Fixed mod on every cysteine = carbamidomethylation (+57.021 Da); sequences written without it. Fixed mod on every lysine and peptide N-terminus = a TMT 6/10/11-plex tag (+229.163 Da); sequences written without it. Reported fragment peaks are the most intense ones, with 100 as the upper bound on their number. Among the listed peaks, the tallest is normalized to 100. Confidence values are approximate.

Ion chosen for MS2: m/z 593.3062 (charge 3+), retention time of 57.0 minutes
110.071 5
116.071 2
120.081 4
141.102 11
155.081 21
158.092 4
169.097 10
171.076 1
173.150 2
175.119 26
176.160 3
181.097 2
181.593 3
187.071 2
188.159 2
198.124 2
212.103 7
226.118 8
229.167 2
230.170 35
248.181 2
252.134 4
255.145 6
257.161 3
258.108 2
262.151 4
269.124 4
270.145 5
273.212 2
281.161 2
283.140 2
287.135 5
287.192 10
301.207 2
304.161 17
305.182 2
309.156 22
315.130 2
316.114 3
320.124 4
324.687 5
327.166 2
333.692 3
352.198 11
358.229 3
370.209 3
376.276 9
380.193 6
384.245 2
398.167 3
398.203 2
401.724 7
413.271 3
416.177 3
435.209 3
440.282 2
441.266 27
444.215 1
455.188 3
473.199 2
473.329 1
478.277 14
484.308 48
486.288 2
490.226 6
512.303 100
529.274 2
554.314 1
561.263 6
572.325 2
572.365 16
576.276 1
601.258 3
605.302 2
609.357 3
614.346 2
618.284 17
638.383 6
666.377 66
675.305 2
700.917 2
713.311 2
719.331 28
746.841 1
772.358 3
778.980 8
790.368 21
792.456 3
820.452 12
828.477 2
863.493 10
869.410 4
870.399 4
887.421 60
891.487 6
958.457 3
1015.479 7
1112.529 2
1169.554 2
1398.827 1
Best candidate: GPGAPGPGAPATGAGEER
How sure: firm, 99%
Molecular formula: C72[13C]4H121N22[15N]O26 | Explained intensity: 80% | Bond coverage: 16 of 17 | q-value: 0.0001 | Protein match: Alpha-2A adrenergic receptor (ADRA2A, P18871)
Identified fragments: [(141.102, "int. AP-CO"), (155.081, "int. PG"), (158.092, "y1-NH3"), (169.097, "int. AP"), (175.119, "y1"), (187.071, "int. GE"), (212.103, "int. GPG"), (226.118, "int. PGA"), (230.170, "cleaved tag"), (252.134, "int. PGP"), (258.108, "int. AGE"), (270.145, "int. PAT"), (283.140, "int. GAPG"), (287.135, "y2-NH3"), (287.192, "b1"), (304.161, "y2"), (309.156, "int. PGPG"), (315.130, "int. GAGE"), (316.114, "int. GEE"), (327.166, "int. PATG"), (380.193, "int. PGAPG"), (384.245, "b2"), (398.203, "int. PATGA"), (413.271, "a3"), (416.177, "y3-NH3"), (435.209, "y9-H2O++"), (441.266, "b3"), (444.215, "y9++"), (473.199, "y4-NH3"), (484.308, "a4"), (490.226, "y4"), (512.303, "b4"), (561.263, "y5"), (576.276, "y13-H2O++"), (601.258, "y6-NH3"), (609.357, "b5"), (618.284, "y6"), (638.383, "a6"), (666.377, "b6"), (719.331, "y7"), (772.358, "y8-H2O"), (790.368, "y8"), (792.456, "a8"), (820.452, "b8"), (863.493, "a9"), (869.410, "y9-H2O"), (870.399, "y9-NH3"), (887.421, "y9"), (891.487, "b9"), (958.457, "y10"), (1015.479, "y11"), (1112.529, "y12"), (1169.554, "y13")]

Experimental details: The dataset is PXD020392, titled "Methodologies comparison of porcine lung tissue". The analysed material came from Sus scrofa domesticus. The study compares lung proteomes of control pigs and pigs that breathed hydrogen sulfide, using this as a test case for MS2, SPS-MS3 and real-time-search MS3 acquisition of TMT-labelled peptides. All conditions are pooled in one TMT 11-plex, so each run holds a mix of control and H2S samples and differs only in acquisition method. The sample: material: lung tissue; tmt mix: control and hydrogen sulfide inhalation lung samples; fraction: fraction 4. Digestion: trypsin. Data were collected with HCD fragmentation on Orbitrap Fusion Lumos.